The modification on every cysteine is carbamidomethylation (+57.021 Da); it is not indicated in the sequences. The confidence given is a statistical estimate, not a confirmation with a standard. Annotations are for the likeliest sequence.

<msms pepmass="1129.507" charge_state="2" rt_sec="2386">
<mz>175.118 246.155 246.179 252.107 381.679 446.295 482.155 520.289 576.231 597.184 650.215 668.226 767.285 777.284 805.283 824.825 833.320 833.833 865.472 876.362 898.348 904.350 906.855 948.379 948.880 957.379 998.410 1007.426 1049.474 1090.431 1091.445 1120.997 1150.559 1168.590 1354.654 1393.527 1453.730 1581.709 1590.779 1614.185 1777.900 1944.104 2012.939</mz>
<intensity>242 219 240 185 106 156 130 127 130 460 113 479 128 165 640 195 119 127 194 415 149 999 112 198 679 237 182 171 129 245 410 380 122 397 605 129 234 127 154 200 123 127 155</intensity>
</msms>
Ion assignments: 246.179 -> y2 +VK; 446.295 -> y4 +TV; 865.472 -> y9; 1168.590 -> y12 +SSE; 1354.654 -> y13 +W; 1453.730 -> y14 +V; 1590.779 -> y15 +H; 252.107 -> b2 +HN; 482.155 -> b4 +DD; 597.184 -> b5 +D; 668.226 -> b6 +A; 805.283 -> b7 +H; 904.350 -> b8 +V; 1090.431 -> b9 +W; 1393.527 -> b12 +SSE; 833.320 -> b16(2+); 906.855 -> b17(2+) +F; 957.379 -> b18(2+) +T; 1150.559 -> y12-H2O; 650.215 -> b6-H2O; 824.825 -> b16-NH3(2+); 898.348 -> b17-NH3(2+); 948.379 -> b18-H2O(2+); 948.880 -> b18-NH3(2+); 998.410 -> b19-NH3(2+); 777.284 -> a7; 1120.997 -> precursor-NH3(2+)
Candidate: HNDDDAHVWSSEAGGSFTVVK
Probability correct: 99%
Modified residues: none; Elemental formula: C97H140N28O35; Calculated mass: 2257.0036 Da; Share of listed intensity explained: 73%; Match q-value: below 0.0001; Precursor neutral mass: 2256.999 Da

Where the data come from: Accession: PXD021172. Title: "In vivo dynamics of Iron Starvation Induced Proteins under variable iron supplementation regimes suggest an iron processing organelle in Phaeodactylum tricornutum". The sample originates from Phaeodactylum tricornutum. Sample details: material: cells. Peptides were produced with trypsin as the protease. Which instrument? Q Exactive Plus.